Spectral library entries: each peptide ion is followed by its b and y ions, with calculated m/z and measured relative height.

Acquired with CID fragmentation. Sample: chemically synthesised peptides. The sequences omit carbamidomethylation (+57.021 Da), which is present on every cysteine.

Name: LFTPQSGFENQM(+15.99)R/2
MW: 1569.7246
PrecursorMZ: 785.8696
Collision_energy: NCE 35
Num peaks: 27
261.16 2 b2
322.15 1 y2
362.21 4 b3
420.69 1 y6++
449.20 1 y7++
450.21 2 y3
459.26 1 b4
556.74 4 y9++
564.26 6 y4
587.32 4 b5
605.27 100 y10++
655.79 55 y11++
674.35 2 b6
693.30 6 y5
729.33 3 y12++
731.37 1 b7
840.37 3 y6
878.44 2 b8
897.39 9 y7
984.42 18 y8
1007.48 4 b9
1112.48 4 y9
1121.53 1 b10
1209.53 14 y10
1249.58 1 b11
1310.58 3 y11
1396.62 2 b12

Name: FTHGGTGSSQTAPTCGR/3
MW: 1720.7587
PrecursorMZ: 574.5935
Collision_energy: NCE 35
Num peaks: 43
175.12 1 y1
196.59 1 y3++
222.11 1 b4++
232.14 1 y2
247.11 1 y4++
249.12 1 b2
295.64 18 y5++
301.14 1 b6++
331.16 5 y6++
373.17 1 b8++
381.68 3 y7++
386.18 1 b3
392.17 2 y3
443.20 1 b4
445.71 2 y8++
480.71 15 b10++
489.23 1 y9++
493.22 5 y4
500.23 2 b5
561.25 1 y11++
566.75 25 b12++
590.27 100 y5
601.27 1 b6
611.78 1 y12++
615.28 1 b13++
640.29 1 y13++
658.29 1 b7
661.31 14 y6
665.80 1 b14++
668.80 1 y14++
737.33 1 y15++
745.33 2 b8
762.36 8 y7
774.33 1 b16++
787.85 1 y16++
832.36 2 b9
890.41 1 y8
960.42 3 b10
977.45 1 y9
1061.46 2 b11
1064.48 1 y10
1132.50 5 b12
1330.60 1 b14

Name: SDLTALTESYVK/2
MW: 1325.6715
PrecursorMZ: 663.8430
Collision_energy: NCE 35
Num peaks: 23
203.07 1 b2
246.18 8 y2
316.15 8 b3
409.24 28 y3
417.20 22 b4
488.24 27 b5
496.28 34 y4
506.27 1 y9++
562.81 27 y10++
601.32 54 b6
620.33 2 y11++
625.32 46 y5
702.37 20 b7
726.37 100 y6
831.41 14 b8
839.45 90 y7
910.49 62 y8
918.44 22 b9
1011.54 43 y9
1081.50 6 b10
1124.62 9 y10
1180.57 39 b11
1239.65 1 y11

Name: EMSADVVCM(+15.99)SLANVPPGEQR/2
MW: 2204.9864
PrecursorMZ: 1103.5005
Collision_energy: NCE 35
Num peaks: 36
348.12 1 b3
419.16 1 b4
432.22 1 y3
489.24 1 y4
534.19 1 b5
540.79 1 y10++
584.31 1 y11++
586.29 4 y5
633.25 1 b6
683.35 100 y6
732.32 1 b7
737.84 1 y13++
782.42 5 y7
787.38 1 y14++
892.35 1 b8
894.42 1 y16++
896.46 5 y8
967.50 5 y9
973.46 1 y18++
1038.98 1 y19++
1039.39 14 b9
1080.58 1 y10
1126.42 1 b10
1167.61 1 y11
1239.51 2 b11
1310.54 2 b12
1314.65 1 y12
1424.59 2 b13
1474.68 2 y13
1523.65 34 b14
1573.75 2 y14
1620.71 1 b15
1672.81 1 y15
1787.84 1 y16
1858.88 1 y17
1903.82 1 b18